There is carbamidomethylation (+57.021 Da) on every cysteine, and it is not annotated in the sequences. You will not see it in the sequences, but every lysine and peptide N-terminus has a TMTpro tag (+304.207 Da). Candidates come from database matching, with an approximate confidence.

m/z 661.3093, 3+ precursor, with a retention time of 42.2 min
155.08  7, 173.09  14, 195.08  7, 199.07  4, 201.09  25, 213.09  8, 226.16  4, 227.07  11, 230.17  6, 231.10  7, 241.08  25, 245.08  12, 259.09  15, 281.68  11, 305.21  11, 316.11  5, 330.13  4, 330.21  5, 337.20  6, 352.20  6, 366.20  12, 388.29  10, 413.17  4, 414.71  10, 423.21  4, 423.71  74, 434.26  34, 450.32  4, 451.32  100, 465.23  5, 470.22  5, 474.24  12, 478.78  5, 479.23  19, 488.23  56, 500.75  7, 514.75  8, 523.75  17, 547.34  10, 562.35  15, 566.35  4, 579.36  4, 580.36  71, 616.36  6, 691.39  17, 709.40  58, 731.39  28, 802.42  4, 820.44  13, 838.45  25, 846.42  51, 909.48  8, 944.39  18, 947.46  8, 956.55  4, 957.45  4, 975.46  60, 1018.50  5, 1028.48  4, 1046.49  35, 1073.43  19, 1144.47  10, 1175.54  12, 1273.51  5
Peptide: EIS(ph)DDEAEEEK
Confidence in the match: 0.99
Mods: phosphorylation on S3
Formula: C67[13C]14H131N14[15N]4O36P
Theoretical neutral mass: 1980.9062 Da
Share of listed intensity explained: 69%
Backbone bonds with an ion: 8 of 10
Order not shown by the fragments: S3-D5
Ions assigned: y1 at 451.32, y2 at 580.36, b6-H3PO4 at 975.46, y3 at 709.40, b5-H3PO4 at 846.42, b7-H3PO4 at 1046.49, b1 at 434.26, b4-H3PO4 at 731.39, internal EE-H2O at 241.08, internal EA at 201.09, y4 at 838.45, b6 at 1073.43, b5 at 944.39, y3-H2O at 691.39, internal EE at 259.09, y2-H2O at 562.35, internal EA-CO at 173.09, y4-H2O at 820.44, b8-H3PO4 at 1175.54, internal DE at 245.08, internal DE-H2O at 227.07, whole tag at 305.21, y2-H2O++ at 281.68, b7 at 1144.47, b2 at 547.34, y5 at 909.48, internal EE-CO at 231.10, b3-H3PO4 at 616.36, b8 at 1273.51, internal DEA at 316.11, internal EAE at 330.13, y1++ at 226.16

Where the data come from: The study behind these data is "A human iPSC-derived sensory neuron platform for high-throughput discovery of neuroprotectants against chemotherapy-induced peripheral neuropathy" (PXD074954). Sample from Homo sapiens. Digestion enzyme: trypsin. Acquisition details: instrument Orbitrap Ascend, fragmentation HCD.